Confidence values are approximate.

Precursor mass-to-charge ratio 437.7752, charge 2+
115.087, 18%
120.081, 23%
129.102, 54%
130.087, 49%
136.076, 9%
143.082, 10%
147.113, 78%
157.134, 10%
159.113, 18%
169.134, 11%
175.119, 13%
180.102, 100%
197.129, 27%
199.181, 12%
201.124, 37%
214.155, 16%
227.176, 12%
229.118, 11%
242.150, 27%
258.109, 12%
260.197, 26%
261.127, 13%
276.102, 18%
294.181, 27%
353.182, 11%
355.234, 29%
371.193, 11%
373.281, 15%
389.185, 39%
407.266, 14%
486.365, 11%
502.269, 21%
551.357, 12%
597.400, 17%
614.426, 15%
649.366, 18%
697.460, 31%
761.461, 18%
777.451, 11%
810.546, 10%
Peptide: LM(+15.99)QLLIK
Confidence in the match: 99%
PTMs: oxidation on M2; Elemental formula: C40H75N9O10S; Error: +0.1 ppm; Observed mass: 873.536 Da
Peaks accounted for: 129.10 -> y1-H2O, 130.09 -> y1-NH3, 147.11 -> y1, 197.13 -> b2-CH4SO, 260.20 -> y2, 261.13 -> b2, 355.23 -> int(QLL), 373.28 -> y3, 389.19 -> b3, 486.37 -> y4, 502.27 -> b4, 551.36 -> b5-CH4SO, 597.40 -> y5-NH3, 614.43 -> y5, 697.46 -> y6-CH4SO, 761.46 -> y6

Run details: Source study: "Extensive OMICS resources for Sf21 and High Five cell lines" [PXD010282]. The study covers Spodoptera frugiperda and Trichoplusia ni. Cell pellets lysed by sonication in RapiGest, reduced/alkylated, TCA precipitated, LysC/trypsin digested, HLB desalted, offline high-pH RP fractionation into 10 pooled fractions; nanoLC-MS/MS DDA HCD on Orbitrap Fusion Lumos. Conditions of this sample: strain: Sf21; material: cells; extract: tryptic peptides, high pH reversed-phase prefractionated; method: MaxQuant Andromeda peak list, HCD FTMS. Digestion of the proteins employed trypsin. Fragment peaks have been charge-reduced to 1+ wherever their charge could be determined.